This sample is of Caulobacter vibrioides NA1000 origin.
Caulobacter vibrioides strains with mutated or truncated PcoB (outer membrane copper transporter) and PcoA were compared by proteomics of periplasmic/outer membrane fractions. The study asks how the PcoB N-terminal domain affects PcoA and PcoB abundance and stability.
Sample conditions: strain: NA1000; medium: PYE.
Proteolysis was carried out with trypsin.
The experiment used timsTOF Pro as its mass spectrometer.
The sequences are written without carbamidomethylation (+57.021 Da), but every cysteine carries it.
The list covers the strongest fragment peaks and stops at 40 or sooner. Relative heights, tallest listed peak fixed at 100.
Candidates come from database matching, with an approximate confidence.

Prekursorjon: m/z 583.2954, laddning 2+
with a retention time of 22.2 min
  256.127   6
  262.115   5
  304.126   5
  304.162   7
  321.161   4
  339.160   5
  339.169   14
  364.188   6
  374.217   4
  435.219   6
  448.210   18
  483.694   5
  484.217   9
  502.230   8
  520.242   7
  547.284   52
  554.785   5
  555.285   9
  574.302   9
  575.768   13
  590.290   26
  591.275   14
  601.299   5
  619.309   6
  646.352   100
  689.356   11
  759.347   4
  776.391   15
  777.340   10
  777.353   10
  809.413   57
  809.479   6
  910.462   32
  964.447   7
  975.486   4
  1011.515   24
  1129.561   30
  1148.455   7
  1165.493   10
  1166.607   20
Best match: GPTTYVVDASR (99%)
Mods: none | Calculated monoisotopic mass: 1164.5775 Da | Precursor error: -1.1 ppm | Share of listed intensity explained: 57% | Cleavages seen: 7 of 10 | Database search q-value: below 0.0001 | From protein: Methionine synthase (CCNA_02221, A0A0H3CA50) | Observed mass: 1164.576 Da
Peak annotations: b3+ (256.127), b4-H2O+ (339.169), TYV internal (364.188), y4+ (448.210), b5-H2O+ (502.230), b5+ (520.242), y5+ (547.284), y10++ (554.785), b6-H2O+ (601.299), b6+ (619.309), y6+ (646.352), y7+ (809.413), y8+ (910.462), y9+ (1011.515)